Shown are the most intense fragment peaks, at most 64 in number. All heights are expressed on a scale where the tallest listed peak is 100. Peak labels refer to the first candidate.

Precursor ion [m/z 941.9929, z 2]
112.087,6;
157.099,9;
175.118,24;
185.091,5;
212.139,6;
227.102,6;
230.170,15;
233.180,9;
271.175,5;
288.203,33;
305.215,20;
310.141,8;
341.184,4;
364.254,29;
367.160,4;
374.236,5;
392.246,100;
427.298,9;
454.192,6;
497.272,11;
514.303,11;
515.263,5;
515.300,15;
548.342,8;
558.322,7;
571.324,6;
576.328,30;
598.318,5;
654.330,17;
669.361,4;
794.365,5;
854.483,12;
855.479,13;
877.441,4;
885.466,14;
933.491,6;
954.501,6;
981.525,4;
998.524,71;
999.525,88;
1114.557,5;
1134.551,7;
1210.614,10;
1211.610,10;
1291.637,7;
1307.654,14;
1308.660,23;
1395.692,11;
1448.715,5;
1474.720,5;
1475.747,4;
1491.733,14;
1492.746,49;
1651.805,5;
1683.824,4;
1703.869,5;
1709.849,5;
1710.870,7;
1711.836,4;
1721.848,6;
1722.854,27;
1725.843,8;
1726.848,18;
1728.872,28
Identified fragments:
175.118  y1
288.203  y2
514.303  y4
854.483  y8
998.524  y10
1210.614  y12
1307.654  y13
654.330  y13++
1491.733  y15
392.246  b1
576.328  b3
885.466  b6
271.175  y2-NH3
497.272  y4-NH3
598.318  y5-NH3
669.361  y6-NH3
1474.720  y15-NH3
558.322  b3-H2O
1448.715  b13-H2O
364.254  a1
548.342  a3
933.491  precursor-NH3++
185.091  internal PS
227.102  internal PE
310.141  internal PPD
341.184  internal PAAT
367.160  internal PPDG
454.192  internal PPDGS
112.087  immonium R-NH3
305.215  cleaved tag
855.479  y8 M+1
999.525  y10 M+1
1211.610  y12 M+1
Likeliest peptide: (+304.21)-SPSPPDGSPAATPEIR
Probability: 0.99
Other possibilities: -
Modified residues: a TMTpro tag on the N-terminus | Elemental formula: C75[13C]7H132N20[15N]2O28 | Calculated monoisotopic mass: 1881.9757 Da | Mass error: -2.4 ppm | Cleavages seen: 8 of 15 | Protein's organism: Homo sapiens | Neutral mass: 1881.971 Da | Stretches of unproven order: P2-S3, P5-D6, G7-S8, P9-T12, P13-E14

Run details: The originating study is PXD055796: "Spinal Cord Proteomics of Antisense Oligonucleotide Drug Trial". Derived from Homo sapiens. The sample: run type: fraction series; material: spinal cord tissue; extract: high-pH reversed-phase peptide fraction; fraction: 49. Peptides were produced with trypsin as the protease. How were the spectra acquired? On Orbitrap Astral, using HCD.